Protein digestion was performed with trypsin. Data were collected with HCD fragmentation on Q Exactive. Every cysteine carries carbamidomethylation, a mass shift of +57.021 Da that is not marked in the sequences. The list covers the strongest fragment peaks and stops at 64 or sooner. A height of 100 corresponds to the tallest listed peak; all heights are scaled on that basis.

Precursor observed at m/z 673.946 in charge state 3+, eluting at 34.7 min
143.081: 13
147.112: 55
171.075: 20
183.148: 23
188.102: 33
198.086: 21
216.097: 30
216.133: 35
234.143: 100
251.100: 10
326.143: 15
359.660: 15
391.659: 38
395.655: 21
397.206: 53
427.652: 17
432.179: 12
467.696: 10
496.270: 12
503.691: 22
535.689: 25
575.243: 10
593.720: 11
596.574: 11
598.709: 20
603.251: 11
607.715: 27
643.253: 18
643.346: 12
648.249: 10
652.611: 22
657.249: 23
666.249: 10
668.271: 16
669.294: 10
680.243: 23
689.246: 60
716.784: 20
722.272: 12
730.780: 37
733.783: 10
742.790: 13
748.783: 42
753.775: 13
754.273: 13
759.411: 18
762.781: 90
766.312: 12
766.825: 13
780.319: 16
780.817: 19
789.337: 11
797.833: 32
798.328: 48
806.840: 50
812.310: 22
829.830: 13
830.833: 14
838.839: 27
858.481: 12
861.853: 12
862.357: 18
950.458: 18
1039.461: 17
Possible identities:
1. NTQPIM(+15.99)DTDGSYFVYSK with a calcium ion in place of two protons (+37.947 Da) (unlocalised) (prob. 90%)
Identified fragments:
m/z 147.112: y1
m/z 188.102: a2
m/z 198.086: b2-H2O
m/z 216.097: b2
m/z 216.133: y2-H2O
m/z 234.143: y2
m/z 326.143: b3-H2O
m/z 397.206: y3
m/z 496.270: y4
m/z 643.346: y5
m/z 652.611: parent-CH4SO+++
m/z 668.271: parent-NH3+++
m/z 806.840: y14-CH4SO++
m/z 829.830: y14-H2O++
m/z 838.839: y14++
m/z 950.458: y8